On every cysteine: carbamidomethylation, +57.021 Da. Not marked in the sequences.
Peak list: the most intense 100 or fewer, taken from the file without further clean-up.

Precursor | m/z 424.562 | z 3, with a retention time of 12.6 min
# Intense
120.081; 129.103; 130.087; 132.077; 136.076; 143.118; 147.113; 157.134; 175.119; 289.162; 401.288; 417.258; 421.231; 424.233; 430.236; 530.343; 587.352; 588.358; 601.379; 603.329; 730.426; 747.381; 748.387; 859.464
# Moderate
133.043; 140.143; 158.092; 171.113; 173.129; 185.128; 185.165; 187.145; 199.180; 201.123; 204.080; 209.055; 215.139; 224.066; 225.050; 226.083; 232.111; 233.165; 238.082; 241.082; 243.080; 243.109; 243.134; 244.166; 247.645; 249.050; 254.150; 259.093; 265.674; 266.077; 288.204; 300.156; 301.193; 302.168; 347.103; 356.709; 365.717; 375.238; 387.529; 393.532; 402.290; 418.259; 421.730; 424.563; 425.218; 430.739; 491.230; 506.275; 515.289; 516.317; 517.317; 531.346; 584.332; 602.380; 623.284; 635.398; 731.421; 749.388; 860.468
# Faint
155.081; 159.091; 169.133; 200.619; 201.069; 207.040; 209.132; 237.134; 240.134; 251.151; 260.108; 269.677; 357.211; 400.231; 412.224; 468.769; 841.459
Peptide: NQGIEEALKNR
ID confidence: almost certain
Modifications: none
Elemental formula: C52H90N18O19
Theoretical neutral mass: 1270.6630 Da
Cleavages seen: 8 of 10
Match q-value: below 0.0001
Source protein: Vinculin (VCL, P18206)
Order not shown by the fragments: N1-Q2, G3-I4
Annotation:
* 175.119 = y1
* 289.162 = y2
* 417.258 = y3
* 209.132 = y3(2+)
* 530.343 = y4
* 265.674 = y4(2+)
* 601.379 = y5
* 301.193 = y5(2+)
* 730.426 = y6
* 365.717 = y6(2+)
* 859.464 = y7
* 430.236 = y7(2+)
* 515.289 = y9(2+)
* 243.109 = b2
* 158.092 = y1-NH3
* 400.231 = y3-NH3
* 200.619 = y3-NH3(2+)
* 356.709 = y6-H2O(2+)
* 841.459 = y7-H2O
* 421.231 = y7-H2O(2+)
* 226.083 = b2-NH3
* 424.563 = precursor(3+)
* 300.156 = internal GIE
* 357.211 = y6-H2O(2+) isotope
* 418.259 = y3 isotope
* 421.730 = y7-H2O(2+) isotope
* 430.739 = y7(2+) isotope
* 531.346 = y4 isotope
* 602.380 = y5 isotope
* 860.468 = y7 isotope

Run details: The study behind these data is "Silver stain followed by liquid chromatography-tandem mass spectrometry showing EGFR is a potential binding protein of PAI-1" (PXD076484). Sample species: Homo sapiens. Recorded for this sample: strain: Panc-1; material: pancreatic ductal adenocarcinoma cells; treatment: pull-down with bait Flag-PAI-1; extract: anti-Flag immunoprecipitate. The sample was digested using trypsin. Instrument used: Q Exactive Plus. Fragmentation used: HCD.